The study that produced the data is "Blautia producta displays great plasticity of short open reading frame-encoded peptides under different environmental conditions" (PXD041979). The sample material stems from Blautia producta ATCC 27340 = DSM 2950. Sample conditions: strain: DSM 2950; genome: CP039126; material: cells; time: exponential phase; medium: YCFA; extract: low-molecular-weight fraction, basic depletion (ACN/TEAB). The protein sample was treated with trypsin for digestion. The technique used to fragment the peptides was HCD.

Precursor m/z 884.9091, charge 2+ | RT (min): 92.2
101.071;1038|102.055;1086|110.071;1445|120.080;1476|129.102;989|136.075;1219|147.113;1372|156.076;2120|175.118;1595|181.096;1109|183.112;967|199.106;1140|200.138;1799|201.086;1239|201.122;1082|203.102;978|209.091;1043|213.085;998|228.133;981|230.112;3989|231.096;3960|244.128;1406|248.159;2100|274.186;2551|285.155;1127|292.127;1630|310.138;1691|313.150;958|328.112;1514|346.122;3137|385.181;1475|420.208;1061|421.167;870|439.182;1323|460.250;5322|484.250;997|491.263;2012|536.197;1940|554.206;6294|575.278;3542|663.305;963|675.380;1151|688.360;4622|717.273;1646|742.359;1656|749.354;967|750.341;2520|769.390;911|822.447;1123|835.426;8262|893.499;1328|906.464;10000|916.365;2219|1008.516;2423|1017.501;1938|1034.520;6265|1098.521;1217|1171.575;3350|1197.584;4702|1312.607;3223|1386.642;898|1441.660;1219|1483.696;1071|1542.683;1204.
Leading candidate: EPTEDYQAFLDGEVR - 0.99
Modified residues: none | Formula: C77H113N19O29 | Monoisotopic mass: 1767.7952 Da | Mass error: +4.8 ppm | Explained intensity: 64% | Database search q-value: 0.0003 | Order taken from the database: E1-T3, G12-E13
Identified fragments:
  101.071 Imm-Q
  102.055 a1
  120.080 Imm-F
  136.075 Imm-Y
  175.118 y1
  199.106 a2
  203.102 internal TE-CO
  209.091 b2-H2O
  213.085 internal TE-H2O
  231.096 internal TE
  274.186 y2
  292.127 internal YQ
  310.138 b3-H2O
  328.112 internal TED-H2O
  346.122 internal TED
  439.182 b4-H2O
  460.250 y4
  536.197 internal EDYQ
  554.206 b5-H2O
  575.278 y5
  688.360 y6
  717.273 b6-H2O
  835.426 y7
  906.464 y8
  916.365 b8-H2O
  1017.501 y9-NH3
  1034.520 y9
  1197.584 y10
  1312.607 y11
  1441.660 y12
Likely interfering peptide: LGNPSQYDAFAINMVK, charge 2, m/z 884.44; its peaks: y1 147.113, b3 285.155, y4 491.263, y6 675.380, y7 822.447, y9 1008.516, y10 1171.575